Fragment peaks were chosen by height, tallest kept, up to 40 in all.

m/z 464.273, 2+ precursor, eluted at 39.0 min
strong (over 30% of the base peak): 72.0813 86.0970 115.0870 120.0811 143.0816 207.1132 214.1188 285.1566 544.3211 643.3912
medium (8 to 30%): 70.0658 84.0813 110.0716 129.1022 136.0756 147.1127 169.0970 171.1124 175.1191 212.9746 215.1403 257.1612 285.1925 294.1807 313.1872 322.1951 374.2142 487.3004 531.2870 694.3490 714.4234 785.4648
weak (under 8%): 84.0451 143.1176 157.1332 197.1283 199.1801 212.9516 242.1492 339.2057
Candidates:
  AAAAVGLAQR, 99%
Modified residues: none; Chemical formula: C39H70N14O12; Monoisotopic mass: 926.5298 Da; Protein match: Medium-chain specific acyl-CoA dehydrogenase, mitochondrial (ACADM, Q3SZB4); Species: Bos taurus; Peptide ends: one end was not made by the enzyme; Order not fixed by the main ion series: A8-Q9
Marked peaks: y1 +R = 175.12, y3 +AQ = 374.21, y4 +L = 487.30, y5 +G = 544.32, y6 +V = 643.39, y6++ = 322.20, y7 +A = 714.42, y8 +A = 785.46, b2 +AA = 143.08, b3 +A = 214.12, b4 +A = 285.16, a2 = 115.09, a4 = 257.16, AV-CO internal = 143.12, AV internal = 171.11, AAV internal = 242.15, LAQ internal = 313.19, immonium V = 72.08, immonium Q-NH3 = 84.05, immonium L/I = 86.10

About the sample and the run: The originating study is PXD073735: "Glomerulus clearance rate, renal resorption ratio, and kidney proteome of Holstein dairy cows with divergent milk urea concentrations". Taxon: Bos taurus. Conditions of this sample: strain: German Holstein; material: kidney cortex and medulla; medium: total mixed ration, 15% crude protein. Enzyme: trypsin. Instrument = Q Exactive HF.